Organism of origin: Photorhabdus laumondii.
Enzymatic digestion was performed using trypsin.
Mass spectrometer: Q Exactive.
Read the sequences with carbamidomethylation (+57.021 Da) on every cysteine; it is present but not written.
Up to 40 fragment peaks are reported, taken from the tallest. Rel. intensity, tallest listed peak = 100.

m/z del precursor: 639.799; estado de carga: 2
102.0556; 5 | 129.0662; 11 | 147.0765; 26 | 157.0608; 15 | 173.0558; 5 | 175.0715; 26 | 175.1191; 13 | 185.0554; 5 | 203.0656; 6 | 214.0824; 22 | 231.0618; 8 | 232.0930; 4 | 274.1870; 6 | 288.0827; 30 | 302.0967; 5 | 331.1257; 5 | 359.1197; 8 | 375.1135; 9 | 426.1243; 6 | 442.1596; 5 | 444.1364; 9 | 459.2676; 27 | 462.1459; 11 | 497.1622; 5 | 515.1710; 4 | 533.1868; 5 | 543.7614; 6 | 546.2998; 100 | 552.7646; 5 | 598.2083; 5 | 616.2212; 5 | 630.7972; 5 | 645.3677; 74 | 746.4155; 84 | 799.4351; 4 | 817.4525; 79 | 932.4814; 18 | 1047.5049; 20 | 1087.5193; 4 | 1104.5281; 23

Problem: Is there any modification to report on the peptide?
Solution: Yes, the peptide has deamidation on N4.

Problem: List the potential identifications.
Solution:
1. SSGN(deam)DATVSGQVR [almost certain]

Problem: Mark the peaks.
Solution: 175.1191 -> y1, 274.1870 -> y2, 459.2676 -> y4, 546.2998 -> y5, 645.3677 -> y6, 746.4155 -> y7, 817.4525 -> y8, 932.4814 -> y9, 1047.5049 -> y10, 1104.5281 -> y11, 552.7646 -> y11(2+), 175.0715 -> b2, 232.0930 -> b3, 462.1459 -> b5, 533.1868 -> b6, 799.4351 -> y8-H2O, 543.7614 -> y11-H2O(2+), 157.0608 -> b2-H2O, 214.0824 -> b3-H2O, 444.1364 -> b5-H2O, 515.1710 -> b6-H2O, 616.2212 -> b7-H2O, 147.0765 -> a2, 630.7972 -> precursor-H2O(2+), 173.0558 -> GN(deam) internal, 203.0656 -> N(deam)D-CO internal, 231.0618 -> N(deam)D internal, 288.0827 -> GN(deam)D internal, 302.0967 -> N(deam)DA internal, 359.1197 -> GN(deam)DA internal, 375.1135 -> SGN(deam)D internal

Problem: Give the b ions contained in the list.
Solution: b2, b3, b5 and b6.

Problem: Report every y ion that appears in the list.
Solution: y1, y2, y4, y5, y6, y7, y8, y9, y10 and y11.

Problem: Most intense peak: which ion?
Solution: What appears at m/z 546.2998 is y5, namely the last 5 residues (SGQVR), charge 1+.